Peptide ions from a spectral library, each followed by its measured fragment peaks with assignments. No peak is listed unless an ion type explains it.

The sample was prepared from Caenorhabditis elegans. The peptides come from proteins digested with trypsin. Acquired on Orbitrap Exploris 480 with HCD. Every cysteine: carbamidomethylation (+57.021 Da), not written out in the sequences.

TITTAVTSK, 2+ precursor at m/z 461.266
129.102[112] y1-H2O
130.086[29] y1-NH3
143.117[52] int. AV-CO
147.112[39] y1
171.113[27] int. AV
173.127[21] int. VT-CO
187.143[999] a2
201.123[19] int. VT
215.139[111] b2
234.144[46] y2
256.128[28] int. TTA-H2O
272.160[19] int. TAV
274.141[48] int. TTA
316.183[20] b3
335.191[145] y3
373.209[18] int. TTAV
452.256[36] precursor-H2O(2+)
505.299[72] y5
606.344[91] y6
689.382[26] y7-H2O
707.390[500] y7
Confidence: high, 99%

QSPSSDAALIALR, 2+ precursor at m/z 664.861
175.118[193] y1
188.102[280] a2
198.086[386] b2-H2O
216.096[233] b2
298.212[395] int. ALI
359.238[202] y3
387.150[149] int. PSSD
472.322[183] y4
557.315[510] y11(2+)
585.405[184] y5
655.855[443] precursor-H2O(2+)
727.481[303] y7
842.506[265] y8
929.536[332] y9
1016.573[398] y10
1113.619[999] y11
Confidence: high, 99%

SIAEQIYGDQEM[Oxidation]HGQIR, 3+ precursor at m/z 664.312
136.075[188] imm. Y
173.091[97] int. AE-CO
173.128[999] a2
175.119[83] y1
201.086[140] int. AE
201.122[313] b2
258.108[108] int. EQ
272.160[119] b3
329.144[216] int. AEQ
373.210[39] a4
401.205[50] b4
416.262[42] y3
473.280[86] y4
593.766[158] y10(2+)
610.340[66] y5
643.300[116] y11-CH4SO(2+)
675.293[280] y11(2+)
699.841[48] y12-CH4SO(2+)
731.842[83] y12(2+)
732.339[137] y12(2+) iso1
757.368[64] y6
787.363[131] y13-NH3(2+)
795.864[86] y13(2+)
852.386[52] b15(2+)
860.392[56] y14(2+)
863.912[50] y15-CH4SO(2+)
864.416[93] y15-CH4SO(2+) iso1
895.903[131] y15(2+)
1186.535[89] y10
1349.597[142] y11
Confidence: high, 99%

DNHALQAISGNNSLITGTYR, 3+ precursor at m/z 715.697
175.117[108] y1
201.123[101] int. IS
367.137[103] b3
373.145[112] int. SGNN
375.682[83] b7(2+)
438.177[179] b4
496.251[374] y4
551.254[226] b5
597.295[999] y5
653.296[155] b13-NH3(2+)
661.805[120] b13(2+)
662.306[151] b13(2+) iso1
679.310[168] b6
710.381[810] y6
750.352[527] b7
823.470[432] y7
863.435[311] b8
910.504[215] y8
1024.538[112] y9
1282.635[158] y12
Confidence: high, 99%